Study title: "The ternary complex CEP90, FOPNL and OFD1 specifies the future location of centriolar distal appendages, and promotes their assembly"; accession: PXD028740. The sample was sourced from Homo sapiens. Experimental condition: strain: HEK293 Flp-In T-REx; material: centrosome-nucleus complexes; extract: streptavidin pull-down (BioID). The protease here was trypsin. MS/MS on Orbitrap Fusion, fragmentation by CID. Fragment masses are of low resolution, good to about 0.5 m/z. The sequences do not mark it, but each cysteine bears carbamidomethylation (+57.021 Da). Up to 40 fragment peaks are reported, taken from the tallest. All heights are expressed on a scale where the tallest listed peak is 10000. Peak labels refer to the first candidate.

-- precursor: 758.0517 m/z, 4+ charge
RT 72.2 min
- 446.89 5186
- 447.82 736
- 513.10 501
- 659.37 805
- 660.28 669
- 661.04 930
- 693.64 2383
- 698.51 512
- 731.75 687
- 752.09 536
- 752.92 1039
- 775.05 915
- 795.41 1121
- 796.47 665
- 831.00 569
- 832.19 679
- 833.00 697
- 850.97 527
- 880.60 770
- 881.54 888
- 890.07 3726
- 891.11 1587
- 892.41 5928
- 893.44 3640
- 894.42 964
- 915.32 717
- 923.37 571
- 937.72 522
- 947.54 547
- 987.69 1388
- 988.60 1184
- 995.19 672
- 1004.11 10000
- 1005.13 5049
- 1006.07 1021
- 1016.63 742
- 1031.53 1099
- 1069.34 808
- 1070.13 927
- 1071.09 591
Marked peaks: 795.41 = y7, 892.41 = y8, 446.89 = y8²⁺, 775.05 = b13²⁺, 890.07 = b15²⁺, 1004.11 = b17²⁺, 1069.34 = b18²⁺, 796.47 = y7 iso1, 893.44 = y8 iso1
Interpretation: DHNSEDEDEDKYADDIDMPGQNFDSK
Estimated confidence: probable, 90%
Elemental formula: C123H177N33O55S
Theoretical neutral mass: 3028.1788 Da
Backbone bonds with an ion: 5 of 25
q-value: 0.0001
Source protein: Pre-mRNA-splicing factor SLU7 (SLU7, O95391)
Protein positions: 232-257
Measured neutral mass: 3028.178 Da
Order taken from the database: D1-A13, I16-D17, G20-K26